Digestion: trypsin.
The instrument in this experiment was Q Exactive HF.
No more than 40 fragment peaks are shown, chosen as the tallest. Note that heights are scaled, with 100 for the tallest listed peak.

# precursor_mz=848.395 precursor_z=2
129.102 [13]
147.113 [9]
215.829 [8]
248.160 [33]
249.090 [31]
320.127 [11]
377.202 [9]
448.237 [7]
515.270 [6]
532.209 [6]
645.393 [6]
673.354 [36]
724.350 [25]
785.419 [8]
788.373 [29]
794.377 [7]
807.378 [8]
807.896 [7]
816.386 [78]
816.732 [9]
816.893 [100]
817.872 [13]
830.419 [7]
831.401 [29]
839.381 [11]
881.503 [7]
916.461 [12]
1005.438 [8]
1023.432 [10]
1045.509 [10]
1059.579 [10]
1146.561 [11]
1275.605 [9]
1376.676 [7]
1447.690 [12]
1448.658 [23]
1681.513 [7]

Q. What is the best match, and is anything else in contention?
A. {"TM[Oxidation]ATETEKN[Deamidated]GPAAETK": "very high, 99%"}

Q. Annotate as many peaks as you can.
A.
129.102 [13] y1-H2O
147.113 [9] y1
215.829 [8] unknown
248.160 [33] y2
249.090 [31] b2
320.127 [11] b3
377.202 [9] y3
448.237 [7] y4
515.270 [6] unknown
532.209 [6] b5-H2O
645.393 [6] unknown
673.354 [36] y7
724.350 [25] y14^2
785.419 [8] unknown
788.373 [29] y8
794.377 [7] unknown
807.378 [8] unknown
807.896 [7] unknown
816.386 [78] p-CH4SO^2
816.732 [9] unknown
816.893 [100] p-CH4SO^2 13C
817.872 [13] unknown
830.419 [7] unknown
831.401 [29] unknown
839.381 [11] p-H2O^2
881.503 [7] unknown
916.461 [12] y9
1005.438 [8] unknown
1023.432 [10] b9
1045.509 [10] y10
1059.579 [10] unknown
1146.561 [11] y11
1275.605 [9] y12
1376.676 [7] unknown
1447.690 [12] y14
1448.658 [23] unknown
1681.513 [7] unknown

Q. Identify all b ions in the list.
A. b2, b3 and b9.

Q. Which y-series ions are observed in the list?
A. y1, y2, y3, y4, y7, y8, y9, y10, y11, y12 and y14.